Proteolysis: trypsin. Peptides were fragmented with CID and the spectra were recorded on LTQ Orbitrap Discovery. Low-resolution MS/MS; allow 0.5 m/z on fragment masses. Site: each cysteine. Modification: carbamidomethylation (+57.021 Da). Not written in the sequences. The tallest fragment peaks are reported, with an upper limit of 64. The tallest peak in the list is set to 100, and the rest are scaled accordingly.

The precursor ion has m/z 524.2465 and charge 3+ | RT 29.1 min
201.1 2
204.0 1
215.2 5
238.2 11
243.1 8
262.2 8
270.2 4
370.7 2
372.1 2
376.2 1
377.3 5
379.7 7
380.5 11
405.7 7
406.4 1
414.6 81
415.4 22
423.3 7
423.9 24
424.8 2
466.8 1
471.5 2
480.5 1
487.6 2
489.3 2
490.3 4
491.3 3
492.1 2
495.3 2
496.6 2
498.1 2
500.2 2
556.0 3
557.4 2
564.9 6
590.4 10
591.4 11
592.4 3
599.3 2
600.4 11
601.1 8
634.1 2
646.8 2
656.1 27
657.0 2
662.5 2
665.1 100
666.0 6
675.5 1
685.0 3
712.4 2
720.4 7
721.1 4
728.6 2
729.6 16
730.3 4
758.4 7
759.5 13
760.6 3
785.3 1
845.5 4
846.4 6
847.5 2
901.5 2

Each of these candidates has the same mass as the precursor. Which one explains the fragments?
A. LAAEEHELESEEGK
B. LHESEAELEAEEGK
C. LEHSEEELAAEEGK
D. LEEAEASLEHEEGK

D

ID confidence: near certain, 99%
Peak annotations: 215.2 [a2], 243.1 [b2], 564.9 [y10^2], 591.4 [y11-H2O^2], 599.3 [y5], 600.4 [y11^2], 656.1 [y12-H2O^2], 665.1 [y12^2], 729.6 [y13^2], 730.3 [b7]